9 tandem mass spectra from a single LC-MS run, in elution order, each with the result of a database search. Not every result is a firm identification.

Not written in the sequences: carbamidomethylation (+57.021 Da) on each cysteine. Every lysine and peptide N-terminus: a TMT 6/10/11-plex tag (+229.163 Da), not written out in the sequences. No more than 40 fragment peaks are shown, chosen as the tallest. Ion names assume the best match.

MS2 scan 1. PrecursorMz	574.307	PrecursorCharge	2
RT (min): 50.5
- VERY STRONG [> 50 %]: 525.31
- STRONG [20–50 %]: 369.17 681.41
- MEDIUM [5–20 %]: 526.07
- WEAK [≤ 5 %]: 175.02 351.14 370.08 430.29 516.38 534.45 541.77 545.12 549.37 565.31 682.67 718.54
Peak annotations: 175.02 y1+ +R, 369.17 y3+ +PP, 430.29 b2+ +TV, 681.41 b5-H3PO4+, 525.31 parent-H3PO4++, 565.31 parent-H2O++, 370.08 y3+ M+1
Proposed peptide: TVPAT[+79.9663]PPR
P(correct): 90%
Mods: phosphorylation on T5 | Explained intensity: 90% | Protein: SH3-containing GRB2-like protein 3-interacting protein 1 (Sgip1, Q8VD37) | Protein positions: 255-262 | Taxon: Mus musculus

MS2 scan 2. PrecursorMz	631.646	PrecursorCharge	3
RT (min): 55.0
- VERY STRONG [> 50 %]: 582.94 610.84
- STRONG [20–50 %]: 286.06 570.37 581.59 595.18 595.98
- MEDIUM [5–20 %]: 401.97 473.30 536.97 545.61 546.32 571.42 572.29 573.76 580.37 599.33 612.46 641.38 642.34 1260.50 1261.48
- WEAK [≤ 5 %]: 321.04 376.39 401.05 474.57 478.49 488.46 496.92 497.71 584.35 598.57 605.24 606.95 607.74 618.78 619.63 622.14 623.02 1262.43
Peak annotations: 595.98 y12++, 1261.48 y13+ +A, 545.61 b10++, 595.18 b11++ +V, 286.06 y2-H2O+, 473.30 y4-NH3+, 536.97 b10-H2O++, 1262.43 y13+ M+1
Proposed peptide: MAEAASGAGDVTLEGER
P(correct): 90%
Mods: only the fixed ones | Explained intensity: 26% | Protein: Anoctamin-8 (Ano8, Q6PB70) | Protein positions: 1-17 | Taxon: Mus musculus

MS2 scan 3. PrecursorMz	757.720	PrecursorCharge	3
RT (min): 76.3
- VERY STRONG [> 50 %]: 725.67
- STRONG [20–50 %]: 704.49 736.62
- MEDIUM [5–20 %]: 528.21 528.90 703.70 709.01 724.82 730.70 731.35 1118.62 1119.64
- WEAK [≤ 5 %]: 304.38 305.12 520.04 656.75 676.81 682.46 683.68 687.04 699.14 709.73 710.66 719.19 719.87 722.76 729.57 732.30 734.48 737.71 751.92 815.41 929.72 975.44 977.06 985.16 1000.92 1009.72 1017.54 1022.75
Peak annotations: 1118.62 y9+, 975.44 b13-H2O++, 528.21 b3+ or b6-H3PO4++, 709.01 b9-H2O++ or y5+, 751.92 parent-H2O+++, 1119.64 y9+ M+1
Proposed peptide: GQLTKS[+79.9663]PLAQM[+15.9949]EEER
P(correct): 85%
Could also be: none of these (prob. 15%)
Mods: phosphorylation on S6 and oxidation on M11 | Explained intensity: 14% | Protein: Septin-7 (Septin7, O55131) | Protein positions: 328-342 | Taxon: Mus musculus

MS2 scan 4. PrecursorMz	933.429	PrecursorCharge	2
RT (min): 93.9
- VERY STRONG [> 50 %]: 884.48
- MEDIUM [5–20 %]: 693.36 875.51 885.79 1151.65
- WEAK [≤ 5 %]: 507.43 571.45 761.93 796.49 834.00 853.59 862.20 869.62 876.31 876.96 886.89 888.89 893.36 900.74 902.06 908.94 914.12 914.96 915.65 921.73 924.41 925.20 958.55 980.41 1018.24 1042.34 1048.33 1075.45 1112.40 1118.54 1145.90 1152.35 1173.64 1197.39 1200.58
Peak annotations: 693.36 y3+ +WMK, 571.45 b4-H3PO4+, 1075.45 b9-H3PO4+, 884.48 parent-H3PO4++, 924.41 parent-H2O++
Proposed peptide: SQGS[+79.9663]TSNSDWMK
P(correct): 35%
Could also be: S[+79.9663]QGSTSNSDWMK (prob. 25%); SQGSTSNS[+79.9663]DWMK (prob. 15%); SQGSTS[+79.9663]NSDWMK (prob. 10%); none of these (prob. 15%)
Positional isomers that this scan does not fully resolve.
Protein: Microtubule-associated protein 1B (Map1b, P14873) | Protein positions: 336-347 | Taxon: Mus musculus

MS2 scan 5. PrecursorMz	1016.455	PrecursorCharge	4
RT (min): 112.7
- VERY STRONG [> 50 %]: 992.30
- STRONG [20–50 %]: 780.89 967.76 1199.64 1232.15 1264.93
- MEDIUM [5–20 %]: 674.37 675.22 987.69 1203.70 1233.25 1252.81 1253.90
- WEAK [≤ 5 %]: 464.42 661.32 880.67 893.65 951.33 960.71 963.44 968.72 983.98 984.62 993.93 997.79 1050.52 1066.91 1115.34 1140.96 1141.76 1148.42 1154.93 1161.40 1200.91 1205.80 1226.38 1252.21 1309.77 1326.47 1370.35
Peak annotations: 1326.47 y10+, 464.42 b4++, 780.89 b10++, 893.65 b12++ +PE, 1264.93 b28+++, 1154.93 y19-H3PO4++, 1140.96 b17-H3PO4++, 1232.15 b28-H3PO4+++, 1203.70 y20-H3PO4++ or y19++, 992.30 parent-H3PO4++++
Proposed peptide: KVQIPVSHPDPEPVS[+79.9663]DNEDDS[+79.9663]YDEEVHDPR
P(correct): 55%
Could also be: KVQIPVSHPDPEPVS[+79.9663]DNEDDSY[+79.9663]DEEVHDPR (prob. 20%); KVQIPVSHPDPEPVSDNEDDS[+79.9663]Y[+79.9663]DEEVHDPR (prob. 10%)
Positional isomers that this scan does not fully resolve.
Protein: Tight junction protein 1 (Tjp1, P39447) | Protein positions: 111-140 | Taxon: Mus musculus

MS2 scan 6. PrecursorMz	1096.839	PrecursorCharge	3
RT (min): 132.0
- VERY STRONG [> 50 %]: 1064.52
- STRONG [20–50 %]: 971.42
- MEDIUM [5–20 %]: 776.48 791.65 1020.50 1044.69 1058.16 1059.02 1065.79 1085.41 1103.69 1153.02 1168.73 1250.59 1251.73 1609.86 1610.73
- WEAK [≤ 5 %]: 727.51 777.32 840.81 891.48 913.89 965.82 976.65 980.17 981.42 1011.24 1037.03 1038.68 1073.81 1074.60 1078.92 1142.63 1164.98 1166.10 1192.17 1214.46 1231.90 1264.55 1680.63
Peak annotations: 891.48 y6+, 1103.69 y8+ +PD, 1250.59 y9+ +F, 1609.86 y12+ +PFD, 1264.55 y20++, 1142.63 b9+, 1164.98 y19-H3PO4++, 727.51 b13-H3PO4++, 791.65 b14-H3PO4++, 971.42 b17-H3PO4++ or y25-NH3+++, 1044.69 b18-H3PO4++ or b9-H3PO4+, 1064.52 parent-H3PO4+++, 1610.73 y12+ M+1
Proposed peptide: MGQAGSTIS[+79.9663]NSHAQPFDFPDDSQNAK
P(correct): 55%
Could also be: MGQAGSTISNS[+79.9663]HAQPFDFPDDSQNAK (prob. 15%); MGQAGST[+79.9663]ISNSHAQPFDFPDDSQNAK (prob. 10%); MGQAGS[+79.9663]TISNSHAQPFDFPDDSQNAK (prob. 10%)
Positional isomers that this scan does not fully resolve.
Protein: Gap junction alpha-1 protein (Gja1, P23242) | Protein positions: 320-345 | Taxon: Mus musculus

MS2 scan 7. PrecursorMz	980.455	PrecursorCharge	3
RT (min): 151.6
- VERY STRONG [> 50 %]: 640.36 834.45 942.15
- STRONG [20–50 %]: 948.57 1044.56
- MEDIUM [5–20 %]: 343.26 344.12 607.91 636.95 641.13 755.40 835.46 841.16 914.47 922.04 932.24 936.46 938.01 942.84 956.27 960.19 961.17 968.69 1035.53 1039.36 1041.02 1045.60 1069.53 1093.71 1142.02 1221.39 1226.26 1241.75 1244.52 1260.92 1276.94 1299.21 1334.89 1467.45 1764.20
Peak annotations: 343.26 y3+ +APR, 640.36 y6+ +PAE, 755.40 y7+ +D, 948.57 y19++, 834.45 b6+, 1260.92 b10+, 1299.21 b24++, 1334.89 b25++ +A, 956.27 y20-H3PO4++, 835.46 b6+ M+1
Proposed peptide: GAIYSIPISEDGGGGSST[+79.9663]PEDPAEAPR
P(correct): 55%
Could also be: GAIYSIPISEDGGGGSS[+79.9663]TPEDPAEAPR (prob. 20%); GAIYSIPISEDGGGGS[+79.9663]STPEDPAEAPR (prob. 10%); none of these (prob. 15%)
Positional isomers that this scan does not fully resolve.
Protein: Brevican core protein (Bcan, Q61361) | Protein positions: 398-424 | Taxon: Mus musculus

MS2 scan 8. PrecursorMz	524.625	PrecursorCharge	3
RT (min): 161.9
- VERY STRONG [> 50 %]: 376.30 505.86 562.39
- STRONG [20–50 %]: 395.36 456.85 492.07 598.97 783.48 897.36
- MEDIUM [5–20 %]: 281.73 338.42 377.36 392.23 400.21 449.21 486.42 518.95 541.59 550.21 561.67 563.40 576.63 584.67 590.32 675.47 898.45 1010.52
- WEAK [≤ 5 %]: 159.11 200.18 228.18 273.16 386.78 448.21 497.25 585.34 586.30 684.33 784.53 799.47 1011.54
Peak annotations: 376.30 y1+ +K, 562.39 y2+ +W, 281.73 y2++, 675.47 y3+ +L, 338.42 y3++, 395.36 y4++ +N, 684.33 b4+, 783.48 b5+ +V, 392.23 b5++, 897.36 b6+ +N, 449.21 b6++, 1010.52 b7+ +L, 505.86 b7++, 598.97 b8++ +W, 586.30 b4-H3PO4+, 799.47 b6-H3PO4+, 400.21 b6-H3PO4++, 456.85 b7-H3PO4++, 550.21 b8-H3PO4++, 492.07 parent-H3PO4+++, 159.11 W immonium, 377.36 y1+ M+1, 563.40 y2+ M+1, 784.53 b5+ M+1, 898.45 b6+ M+1, 1011.54 b7+ M+1
Proposed peptide: SSS[+79.9663]LVNLWK
P(correct): 65%
Could also be: SS[+79.9663]SLVNLWK (prob. 25%); S[+79.9663]SSLVNLWK (prob. 10%)
Positional isomers that this scan does not fully resolve.
Protein: Metabotropic glutamate receptor 5 (Grm5, Q3UVX5) | Protein positions: 858-866 | Taxon: Mus musculus

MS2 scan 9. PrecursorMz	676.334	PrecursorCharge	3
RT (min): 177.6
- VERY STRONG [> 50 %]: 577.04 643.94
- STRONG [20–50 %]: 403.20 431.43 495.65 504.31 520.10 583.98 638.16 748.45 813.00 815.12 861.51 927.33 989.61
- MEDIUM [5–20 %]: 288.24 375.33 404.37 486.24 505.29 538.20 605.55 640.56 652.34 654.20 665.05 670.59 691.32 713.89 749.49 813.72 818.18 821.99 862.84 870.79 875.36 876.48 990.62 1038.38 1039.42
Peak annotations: 288.24 y2+ +LR, 403.20 y3+ +D, 504.31 y4+ +T, 875.36 y7+ +GS[+79.9663]F, 1038.38 y8+ +Y, 520.10 y8++, 583.98 y9++ +Q, 640.56 y10++ +L, 691.32 b4+, 748.45 b5+ +G, 861.51 b6+ +L, 431.43 b6++, 989.61 b7+ +Q, 495.65 b7++, 577.04 b8++ +Y, 605.55 b9++ +G, 813.00 b12++ +S[+79.9663]FT, 486.24 y4-H2O+ or b7-H2O++, 643.94 parent-H3PO4+++, 670.59 parent-H2O+++, 505.29 y4+ M+1, 749.49 b5+ M+1, 990.62 b7+ M+1, 1039.42 y8+ M+1
Proposed peptide: YLGQGLQYGS[+79.9663]FTDLR
P(correct): 75%
Could also be: YLGQGLQYGSFT[+79.9663]DLR (prob. 25%)
Positional isomers that this scan does not fully resolve.
Protein: Protein bassoon (Bsn, O88737) | Protein positions: 2037-2051 | Taxon: Mus musculus

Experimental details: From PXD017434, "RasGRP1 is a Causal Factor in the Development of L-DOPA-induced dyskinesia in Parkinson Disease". Sample from Mus musculus. Striatum lysed in RIPA, acetone precipitated, reduced/alkylated, trypsin digested, TMT labelled and pooled; phosphopeptides enriched with Fe-NTA; nanoLC on PepMap C18 (240 min gradient), Orbitrap Fusion SPS-MS3. Conditions of this sample: material: striatum; treatment: L-DOPA; extract: phosphopeptide enrichment (Fe-NTA). The proteins underwent trypsin digestion. Spectra were acquired by CID fragmentation; the instrument was Orbitrap Fusion. MS2 resolution: low (0.5 m/z tolerance).